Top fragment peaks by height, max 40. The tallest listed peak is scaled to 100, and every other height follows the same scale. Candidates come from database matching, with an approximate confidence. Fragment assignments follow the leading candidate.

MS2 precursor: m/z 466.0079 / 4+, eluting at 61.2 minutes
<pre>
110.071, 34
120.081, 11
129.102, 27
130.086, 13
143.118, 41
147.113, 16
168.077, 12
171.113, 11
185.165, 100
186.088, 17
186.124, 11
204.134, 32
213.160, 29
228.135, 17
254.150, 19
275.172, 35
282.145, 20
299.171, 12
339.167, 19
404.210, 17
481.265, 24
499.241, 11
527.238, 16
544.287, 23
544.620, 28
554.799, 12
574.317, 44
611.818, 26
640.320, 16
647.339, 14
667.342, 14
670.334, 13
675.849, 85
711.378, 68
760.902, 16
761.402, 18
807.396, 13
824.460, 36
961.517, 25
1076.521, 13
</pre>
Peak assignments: 147.113 y1 +K | 204.134 y2 +G | 275.172 y3 +A | 404.210 y4 +E | 574.317 y6 +GL | 711.378 y7 +H | 824.460 y8 +I | 961.517 y9 +H | 481.265 y9++ | 554.799 y10++ +F | 611.818 y11++ +N | 647.339 y12++ +A | 675.849 y13++ +G | 760.902 y15++ +GI | 213.160 b2 +IV | 129.102 y1-H2O | 130.086 y1-NH3 | 186.124 y2-H2O | 667.342 y13-NH3++ | 185.165 a2 | 143.118 internal GI-CO | 171.113 internal GI | 186.088 internal QG | 228.135 internal VQ | 299.171 internal QGI | 110.071 H immonium | 120.081 F immonium | 761.402 y15++ M+1
Call: IVQGIGANFHIHGLEAGK
Confidence: secure, 99%
PTMs: none
Theoretical neutral mass: 1860.0006 Da
Error: +1.0 ppm
Cleavages seen: 14 of 17
Protein: Uncharacterized protein (TGME49_214575, A0A125YQL5)
Residues: 41-58
Neutral mass: 1860.002 Da
Residues whose order the peaks leave open: I1-V2, G4-I5, G13-L14

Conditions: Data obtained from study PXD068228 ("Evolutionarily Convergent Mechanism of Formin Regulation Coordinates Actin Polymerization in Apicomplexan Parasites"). The sample comes from Toxoplasma gondii ME49. Experimental condition: strain: ME49; extract: in-gel tryptic digest. Digest: trypsin. Mass spectrometer: Orbitrap Eclipse.